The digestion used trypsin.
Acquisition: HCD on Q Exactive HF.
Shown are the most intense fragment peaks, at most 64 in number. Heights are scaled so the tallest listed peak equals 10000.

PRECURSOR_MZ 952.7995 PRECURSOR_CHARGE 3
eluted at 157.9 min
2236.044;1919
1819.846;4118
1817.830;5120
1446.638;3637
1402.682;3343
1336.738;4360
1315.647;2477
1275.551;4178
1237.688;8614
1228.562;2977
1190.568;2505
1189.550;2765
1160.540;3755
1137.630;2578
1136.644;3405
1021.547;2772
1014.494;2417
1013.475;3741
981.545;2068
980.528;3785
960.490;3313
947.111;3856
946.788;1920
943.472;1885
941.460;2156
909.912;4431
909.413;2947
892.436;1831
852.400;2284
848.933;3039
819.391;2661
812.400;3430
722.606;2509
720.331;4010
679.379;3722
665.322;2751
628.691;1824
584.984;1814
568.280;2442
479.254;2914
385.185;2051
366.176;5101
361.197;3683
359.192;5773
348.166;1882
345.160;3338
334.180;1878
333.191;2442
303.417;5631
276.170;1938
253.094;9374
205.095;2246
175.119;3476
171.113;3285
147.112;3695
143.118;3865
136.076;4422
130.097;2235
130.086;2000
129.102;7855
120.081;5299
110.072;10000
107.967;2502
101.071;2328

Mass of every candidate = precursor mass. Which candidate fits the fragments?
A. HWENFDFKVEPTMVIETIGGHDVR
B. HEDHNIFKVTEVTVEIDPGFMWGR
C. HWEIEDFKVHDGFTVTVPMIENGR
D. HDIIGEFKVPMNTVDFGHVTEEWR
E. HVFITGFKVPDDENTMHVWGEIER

Answer: D

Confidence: 99%
Fragment matches:
* 110.072 = H immonium
* 253.094 = b(2)
* 120.081 = F immonium
* 1817.830 = y(15)
* 366.176 = b(3)
* 909.912 = y(15)^2 M+1
* 1275.551 = y(10)
* 720.331 = y(5)
* 143.118 = internal IG-28
* 947.111 = prec-17^3
* 1160.540 = y(9)
* 1013.475 = y(8)
* 361.197 = y(2)
* 175.119 = y(1)
* 812.400 = b(7)
* 171.113 = internal IG
* 848.933 = b(15)^2
* 909.413 = y(15)^2
* 479.254 = b(4)
* 1021.547 = b(9)-18
* 1189.550 = y(20)^2
* 665.322 = b(6)
* 819.391 = y(6)
* 1014.494 = y(17)-17^2
* 205.095 = internal FG
* 276.170 = internal FK
* 946.788 = prec-18^3
* 348.166 = b(3)-18